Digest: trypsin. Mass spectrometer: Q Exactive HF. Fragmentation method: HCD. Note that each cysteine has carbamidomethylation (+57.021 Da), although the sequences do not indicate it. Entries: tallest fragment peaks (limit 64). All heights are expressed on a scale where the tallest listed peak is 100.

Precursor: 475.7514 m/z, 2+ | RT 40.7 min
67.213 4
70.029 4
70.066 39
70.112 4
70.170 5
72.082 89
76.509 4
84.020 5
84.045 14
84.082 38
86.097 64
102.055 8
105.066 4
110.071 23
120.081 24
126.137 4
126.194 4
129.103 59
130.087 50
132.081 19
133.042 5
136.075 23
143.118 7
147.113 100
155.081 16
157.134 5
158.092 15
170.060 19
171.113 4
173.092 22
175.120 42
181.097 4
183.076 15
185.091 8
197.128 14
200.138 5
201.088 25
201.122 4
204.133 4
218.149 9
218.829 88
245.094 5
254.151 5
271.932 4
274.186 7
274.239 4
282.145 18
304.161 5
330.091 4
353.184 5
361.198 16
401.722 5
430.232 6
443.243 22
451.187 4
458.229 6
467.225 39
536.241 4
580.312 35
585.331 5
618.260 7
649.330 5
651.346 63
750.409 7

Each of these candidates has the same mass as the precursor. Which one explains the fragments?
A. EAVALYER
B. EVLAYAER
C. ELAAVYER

A

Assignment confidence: 0.99
Fragment annotation: 72.08 is imm V, 84.05 is imm E-18, 86.10 is imm L/I, 102.06 is a1, 136.08 is imm Y, 143.12 is AV-28 internal, 158.09 is y1-17, 171.11 is AV internal, 173.09 is a2, 175.12 is y1, 183.08 is b2-18, 201.09 is b2, 282.15 is b3-18, 304.16 is y2, 353.18 is b4-18, 467.23 is y3, 580.31 is y4, 651.35 is y5, 750.41 is y6